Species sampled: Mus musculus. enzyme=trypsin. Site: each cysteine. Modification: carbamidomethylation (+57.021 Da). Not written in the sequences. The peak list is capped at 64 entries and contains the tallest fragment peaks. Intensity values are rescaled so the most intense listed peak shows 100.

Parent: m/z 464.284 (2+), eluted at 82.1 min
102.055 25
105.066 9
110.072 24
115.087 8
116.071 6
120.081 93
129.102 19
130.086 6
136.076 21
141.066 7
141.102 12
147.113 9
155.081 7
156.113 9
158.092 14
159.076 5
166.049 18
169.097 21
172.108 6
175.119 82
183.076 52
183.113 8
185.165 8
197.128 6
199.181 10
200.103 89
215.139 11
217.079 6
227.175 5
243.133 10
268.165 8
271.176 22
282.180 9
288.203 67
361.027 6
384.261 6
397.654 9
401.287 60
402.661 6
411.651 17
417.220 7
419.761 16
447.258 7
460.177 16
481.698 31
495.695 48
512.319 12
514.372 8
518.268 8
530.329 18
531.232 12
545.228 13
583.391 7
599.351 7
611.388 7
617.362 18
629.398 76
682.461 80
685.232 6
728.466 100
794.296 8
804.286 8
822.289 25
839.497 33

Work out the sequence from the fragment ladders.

Converting the precursor at m/z 464.284 (2+) to neutral mass gives 926.553 Da.

y series, reading in from the C-terminus, initial value water plus a proton (19.018):
y1 175.119: +156.101 = R
y2 288.203: +113.084 = L/I
y3 401.287: +113.084 = L/I
y4 514.372: +113.085 = L/I
y5 629.398: +115.026 = maybe D
y6 728.466: +99.068 = V
Last y -> MH+ (whole peptide): 199.09 = a gap that could be A + Q

Putting the steps together: [gap 199.09]V[gap 115.026]LLLR. This is not a full sequence. L is written for L/I.

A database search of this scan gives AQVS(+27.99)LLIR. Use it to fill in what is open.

199.09 Da is AQ, whose residues add up to 199.096.
115.026 Da is S(+27.99), whose residues add up to 115.027.
Calculated mass 926.555 Da; observed 926.553 Da.

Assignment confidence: probable, 90%
Peak identities:
158.09  y1-NH3
172.11  a2
175.12  y1
183.08  b2-NH3
199.18  LL-CO internal
200.10  b2
227.18  LL internal
271.18  a3
288.20  y2
384.26  y3-NH3
401.29  y3
419.76  y7-H2O++
514.37  y4
611.39  y5-H2O
629.40  y5
728.47  y6
839.50  y7-NH3